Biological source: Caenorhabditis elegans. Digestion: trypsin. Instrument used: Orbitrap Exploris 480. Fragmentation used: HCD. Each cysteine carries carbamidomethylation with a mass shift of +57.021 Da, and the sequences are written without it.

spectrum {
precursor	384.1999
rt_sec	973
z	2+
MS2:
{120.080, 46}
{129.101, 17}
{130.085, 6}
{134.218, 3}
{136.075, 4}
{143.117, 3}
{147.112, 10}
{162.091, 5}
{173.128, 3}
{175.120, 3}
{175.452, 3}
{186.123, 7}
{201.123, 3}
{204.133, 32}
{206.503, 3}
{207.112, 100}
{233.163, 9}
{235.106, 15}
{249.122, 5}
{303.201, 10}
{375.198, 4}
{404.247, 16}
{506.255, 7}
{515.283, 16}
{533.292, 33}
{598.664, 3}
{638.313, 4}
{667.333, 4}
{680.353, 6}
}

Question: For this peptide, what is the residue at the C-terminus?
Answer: K (lysine).

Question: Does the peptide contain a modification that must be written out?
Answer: Negative.

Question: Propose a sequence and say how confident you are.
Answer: SFETVGK
Confidence: secure, 99%

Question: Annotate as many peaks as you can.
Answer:
* 147.112 = y1
* 204.133 = y2
* 303.201 = y3
* 404.247 = y4
* 533.292 = y5
* 680.353 = y6
* 235.106 = b2
* 129.101 = y1-H2O
* 130.085 = y1-NH3
* 186.123 = y2-H2O
* 515.283 = y5-H2O
* 207.112 = a2
* 375.198 = precursor-H2O²⁺
* 173.128 = int(TV-CO)
* 201.123 = int(TV)
* 120.080 = immonium F

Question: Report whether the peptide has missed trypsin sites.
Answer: The peptide contains none.

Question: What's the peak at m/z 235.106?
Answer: You are looking at b2 at m/z 235.106, which corresponds to the first 2 residues (SF), charge 1+.